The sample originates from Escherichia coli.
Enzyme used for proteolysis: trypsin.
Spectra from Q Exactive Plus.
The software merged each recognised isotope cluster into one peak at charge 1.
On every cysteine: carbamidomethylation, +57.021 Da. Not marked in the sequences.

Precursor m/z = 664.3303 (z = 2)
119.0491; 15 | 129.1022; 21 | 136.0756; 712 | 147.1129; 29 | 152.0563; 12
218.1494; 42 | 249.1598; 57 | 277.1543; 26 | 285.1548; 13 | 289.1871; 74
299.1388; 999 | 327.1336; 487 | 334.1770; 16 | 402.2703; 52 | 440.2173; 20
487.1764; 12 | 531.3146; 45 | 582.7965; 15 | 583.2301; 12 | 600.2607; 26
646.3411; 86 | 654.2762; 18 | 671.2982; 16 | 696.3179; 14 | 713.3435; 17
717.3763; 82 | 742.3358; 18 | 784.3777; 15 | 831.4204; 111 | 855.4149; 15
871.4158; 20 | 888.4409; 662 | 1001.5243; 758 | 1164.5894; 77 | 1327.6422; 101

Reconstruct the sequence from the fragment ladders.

With m/z 664.3303 and charge 2+, the precursor has a neutral mass of 1326.646 Da.

y series read C-terminus first; origin at water plus a proton (19.018):
y1 147.1129: +128.0951 = K
y2 218.1494: +71.0365 = A
y3 289.1871: +71.0377 = A
y4 402.2703: +113.0832 = L/I
y5 531.3146: +129.0443 = E
y6 646.3411: +115.0265 = D
y7 717.3763: +71.0352 = A
y8 831.4204: +114.0441 = N
y9 888.4409: +57.0205 = G
y10 1001.5243: +113.0834 = L/I
y11 1164.5894: +163.0651 = Y
Subtract the last y ion from the whole peptide (MH+): 163.06 = Y

Reading the b ions from the N-terminus, with a proton (1.007) as the start:
b2 327.1336: +326.1263 = a gap consistent with Y + Y
b3 440.2173: +113.0837 = L/I

Answer: the peptide is YYLGNADEIAAK, with calculated mass 1326.646 Da. The masses do not tell L from I, so that choice is not read from the ladders.

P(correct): 0.99
Fragment annotation: 299.1388 [a(2)]; 1001.5243 [y(10)]; 136.0756 [imm(Y)]; 888.4409 [y(9)]; 327.1336 [b(2)]; 831.4204 [y(8)]; 646.3411 [y(6)]; 717.3763 [y(7)]; 1164.5894 [y(11)]; 289.1871 [y(3)]; 249.1598 [int. YL-CO]; 402.2703 [y(4)]; 531.3146 [y(5)]; 218.1494 [y(2)]; 147.1129 [y(1)]; 277.1543 [int. YL]; 129.1022 [y(1)-H2O]; 440.2173 [b(3)]; 871.4158 [y(9)-NH3]; 334.1770 [int. YLG]; 582.7965 [y(11)++]; 285.1548 [int. LGN]